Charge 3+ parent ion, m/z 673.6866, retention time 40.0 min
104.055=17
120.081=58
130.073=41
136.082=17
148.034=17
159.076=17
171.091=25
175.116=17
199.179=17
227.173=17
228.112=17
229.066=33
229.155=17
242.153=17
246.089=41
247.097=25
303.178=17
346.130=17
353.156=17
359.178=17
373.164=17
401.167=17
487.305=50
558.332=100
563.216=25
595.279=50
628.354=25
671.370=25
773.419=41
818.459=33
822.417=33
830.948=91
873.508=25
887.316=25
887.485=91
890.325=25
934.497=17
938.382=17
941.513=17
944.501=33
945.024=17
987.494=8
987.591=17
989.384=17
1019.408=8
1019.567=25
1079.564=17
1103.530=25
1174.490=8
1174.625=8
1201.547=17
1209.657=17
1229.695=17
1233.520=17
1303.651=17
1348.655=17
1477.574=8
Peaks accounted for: immonium M = 104.055 | immonium F = 120.081 | y1 = 175.116 | b2-NH3 = 229.066 | b2 = 246.089 | b3 = 359.178 | internal-IDDG = 401.167 | y4 = 487.305 | y5 = 558.332 | y14^2+ = 773.419 | y15-NH3^2+ = 822.417 | y15^2+ = 830.948 | y16^2+ = 887.485 | y17^2+ = 944.501 | y9 = 1019.567 | b11 = 1201.547 | b12 = 1348.655
Matches:
#1 MNIDDGRVVSNFLAQAIR, probability 0.50
#2 MNIDDGRVVSNFIAQAIR, probability 0.50
Neutral mass: 2018.038 Da

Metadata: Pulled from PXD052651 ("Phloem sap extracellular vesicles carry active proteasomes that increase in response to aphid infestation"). Sample origin: Cucumis melo var. momordica. Sample conditions: material: phloem sap extracellular vesicles. The enzyme used for digestion was trypsin. Instrument used: TripleTOF 5600.